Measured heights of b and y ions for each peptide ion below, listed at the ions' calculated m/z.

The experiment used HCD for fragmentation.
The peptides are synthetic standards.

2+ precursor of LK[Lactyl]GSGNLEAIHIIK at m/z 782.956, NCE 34
147.1128 20 y1
260.1969 20 y2
314.2074 58 b2
371.2289 18 b3
373.2809 9 y3
458.2609 4 b4
510.3398 55 y4
596.8196 8 b11^2
623.4239 12 y5
629.3253 4 b6
694.4610 15 y6
726.4145 10 y13^2
823.5036 21 y7
936.5877 9 y8
942.4891 3 b9
1050.6306 7 y9
1055.5731 4 b10
1107.6521 17 y10
1192.6321 10 b11
1194.6841 15 y11
1251.7056 100 y12
1305.7162 5 b12
1418.8002 2 b13

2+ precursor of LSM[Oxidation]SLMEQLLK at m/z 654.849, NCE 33
147.1128 27 y1
201.1234 26 b2
260.1969 15 y2
348.1588 11 b3
373.2809 13 y3
435.1908 9 b4
501.3395 16 y4
548.2748 3 b5
554.7906 4 y9^2
598.3067 2 y10^2
630.3821 26 y5
761.4226 65 y6
874.5067 35 y7
961.5387 100 y8
1108.5741 12 y9
1195.6061 16 y10

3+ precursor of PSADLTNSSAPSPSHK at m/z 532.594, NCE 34
147.1128 29 y1
185.0921 17 b2
256.1292 6 b3
284.1717 15 y2
326.6743 20 y6^2
362.1928 6 y7^2
371.1561 29 b4
371.2037 5 y3
468.2565 48 y4
484.2402 24 b5
555.2885 19 y5
585.2878 15 b6
652.3413 100 y6
699.3308 12 b7
723.3784 19 y7
810.4105 13 y8
897.4424 10 y9

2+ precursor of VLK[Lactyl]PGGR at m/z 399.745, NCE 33
175.1190 17 y1
213.1598 24 b2
232.1404 1 y2
350.2110 1 y6^2
386.2146 1 y4
586.3307 100 y5
699.4148 2 y6